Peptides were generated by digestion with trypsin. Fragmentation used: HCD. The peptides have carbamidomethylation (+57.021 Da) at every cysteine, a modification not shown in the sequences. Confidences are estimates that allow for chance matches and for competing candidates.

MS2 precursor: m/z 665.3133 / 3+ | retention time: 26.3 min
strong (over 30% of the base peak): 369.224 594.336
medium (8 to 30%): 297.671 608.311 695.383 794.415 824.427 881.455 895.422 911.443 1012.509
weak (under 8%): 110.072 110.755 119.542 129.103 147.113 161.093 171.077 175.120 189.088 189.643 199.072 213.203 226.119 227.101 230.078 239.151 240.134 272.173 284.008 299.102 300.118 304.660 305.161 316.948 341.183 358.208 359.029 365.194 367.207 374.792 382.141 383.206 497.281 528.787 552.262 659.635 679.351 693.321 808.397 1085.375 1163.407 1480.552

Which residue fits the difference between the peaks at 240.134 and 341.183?
Observed 101.049, residue mass 101.048, matched to threonine (T).

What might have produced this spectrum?
(pyro)-QKTPGNGDGGSTSETPQPPR, 99%

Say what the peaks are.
{"161.09": "int(ST-28)", "171.08": "int(ST-18)", "175.12": "y1", "189.09": "int(ST)", "226.12": "int(PQ)", "230.08": "int(GDG)", "240.13": "b2", "272.17": "y2", "297.67": "y5(2+)", "341.18": "b3", "369.22": "y3", "497.28": "y4", "594.34": "y5", "659.64": "prec-17(3+)", "693.32": "y14(2+)", "695.38": "y6", "824.43": "y7", "911.44": "y8", "1012.51": "y9"}

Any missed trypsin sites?
1 missed, following K2.

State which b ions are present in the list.
b2 and b3.

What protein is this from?
Mortality factor 4-like protein 1 (MORF4L1, Q9UBU8), residues 154 to 173.